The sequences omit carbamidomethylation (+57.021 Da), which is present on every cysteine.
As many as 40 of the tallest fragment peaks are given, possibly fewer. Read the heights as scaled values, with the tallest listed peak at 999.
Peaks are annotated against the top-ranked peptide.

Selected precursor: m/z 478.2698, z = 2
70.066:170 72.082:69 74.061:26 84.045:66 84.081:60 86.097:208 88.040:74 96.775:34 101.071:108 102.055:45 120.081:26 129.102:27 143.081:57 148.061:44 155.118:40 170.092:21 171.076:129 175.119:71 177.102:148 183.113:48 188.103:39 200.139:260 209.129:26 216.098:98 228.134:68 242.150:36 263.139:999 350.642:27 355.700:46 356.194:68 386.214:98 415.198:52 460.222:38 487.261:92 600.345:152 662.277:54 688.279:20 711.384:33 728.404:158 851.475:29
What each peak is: y1 +R (175.119), y3 +PN (386.214), y4 +T (487.261), y5 +L (600.345), y6 +Q (728.404), b2 +NL (228.134), b3 +Q (356.194), y6-NH3 (711.384), y6-H2O^2 (355.700), a2 (200.139), immonium P (70.066), immonium T (74.061), immonium Q-NH3 (84.045), immonium L/I (86.097), immonium Q (101.071)
Hits:
1. NLQLTPNR	secure, 98%
Modifications: none | Molecular formula: C40H70N14O13 | Theoretical neutral mass: 954.5247 Da | Error: +0.4 ppm | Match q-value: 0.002 | Precursor neutral mass: 954.525 Da

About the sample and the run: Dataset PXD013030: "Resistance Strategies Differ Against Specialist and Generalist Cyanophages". Experimental condition: organism: Synechococcus; treatment: cyanophage infection. For digestion, trypsin was used. How were the spectra acquired? On Q Exactive, using HCD.